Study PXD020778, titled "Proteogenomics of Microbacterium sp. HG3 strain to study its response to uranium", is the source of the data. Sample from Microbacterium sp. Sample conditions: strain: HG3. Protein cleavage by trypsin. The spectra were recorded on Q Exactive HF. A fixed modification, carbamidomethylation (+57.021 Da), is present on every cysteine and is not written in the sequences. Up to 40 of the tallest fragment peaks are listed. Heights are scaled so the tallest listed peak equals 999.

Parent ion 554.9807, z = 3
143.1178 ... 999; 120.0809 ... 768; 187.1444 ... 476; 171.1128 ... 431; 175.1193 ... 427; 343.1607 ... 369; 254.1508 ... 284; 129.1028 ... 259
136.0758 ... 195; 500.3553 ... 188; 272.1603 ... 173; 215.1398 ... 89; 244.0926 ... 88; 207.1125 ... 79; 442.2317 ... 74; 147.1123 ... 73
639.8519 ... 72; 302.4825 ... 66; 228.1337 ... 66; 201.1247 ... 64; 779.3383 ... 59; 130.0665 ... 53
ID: GLTLTGPHRDDLVLR
Confidence: highly likely, 90%
Next best: none
Modified residues: none
Elemental formula: C72H123N23O22
Mass error: -0.6 ppm
Matched intensity: 59%
Backbone bonds with an ion: 5 of 14
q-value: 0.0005
Protein match: DNA replication and repair protein RecF (recF, A0AAJ6AQ18)
Order taken from the database: G1-L2, T5-D11, L12-L14
Fragment assignments:
143.1178 ... 999 "a2"; 120.0809 ... 768 "?"; 187.1444 ... 476 "int LT-28"; 171.1128 ... 431 "b2"; 175.1193 ... 427 "y1"; 343.1607 ... 369 "?"; 254.1508 ... 284 "b3-18"; 129.1028 ... 259 "?"
136.0758 ... 195 "?"; 500.3553 ... 188 "y4"; 272.1603 ... 173 "b3"; 215.1398 ... 89 "int LT"; 244.0926 ... 88 "?"; 207.1125 ... 79 "?"; 442.2317 ... 74 "?"; 147.1123 ... 73 "?"
639.8519 ... 72 "y11(2+)"; 302.4825 ... 66 "?"; 228.1337 ... 66 "?"; 201.1247 ... 64 "?"; 779.3383 ... 59 "?"; 130.0665 ... 53 "?"